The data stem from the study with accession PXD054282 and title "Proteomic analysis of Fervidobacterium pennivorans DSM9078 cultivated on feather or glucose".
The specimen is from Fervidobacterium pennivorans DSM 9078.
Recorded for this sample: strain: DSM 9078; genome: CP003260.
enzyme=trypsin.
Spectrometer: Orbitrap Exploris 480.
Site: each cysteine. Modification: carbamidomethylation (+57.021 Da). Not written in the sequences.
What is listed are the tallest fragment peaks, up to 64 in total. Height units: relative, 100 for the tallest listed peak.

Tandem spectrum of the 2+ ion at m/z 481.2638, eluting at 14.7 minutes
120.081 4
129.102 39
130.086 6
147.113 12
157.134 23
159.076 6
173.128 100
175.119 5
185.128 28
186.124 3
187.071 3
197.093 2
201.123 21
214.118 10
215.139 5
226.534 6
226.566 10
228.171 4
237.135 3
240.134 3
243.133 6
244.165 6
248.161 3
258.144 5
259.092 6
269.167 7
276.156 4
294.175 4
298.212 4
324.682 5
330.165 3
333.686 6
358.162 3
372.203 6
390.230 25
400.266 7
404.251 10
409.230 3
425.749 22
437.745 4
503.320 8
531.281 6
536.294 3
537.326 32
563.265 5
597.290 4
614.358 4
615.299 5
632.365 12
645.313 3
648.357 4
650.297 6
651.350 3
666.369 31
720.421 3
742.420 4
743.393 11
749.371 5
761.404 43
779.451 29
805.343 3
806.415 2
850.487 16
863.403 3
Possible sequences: {"SLEEVKEK": 0.99}
Modified residues: none | Calculated mass: 960.5128 Da | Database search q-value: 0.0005 | Stretches of unproven order: none
Fragment matches: 147.113 is y1 +K; 276.156 is y2 +E; 404.251 is y3 +K; 503.320 is y4 +V; 632.365 is y5 +E; 761.404 is y6 +E; 437.745 is y7^2+ +L; 201.123 is b2 +SL; 330.165 is b3 +E; 129.102 is y1-H2O; 130.086 is y1-NH3; 258.144 is y2-H2O; 614.358 is y5-H2O; 743.393 is y6-H2O; 372.203 is y6-H2O^2+; 173.128 is a2; 358.162 is internal EEV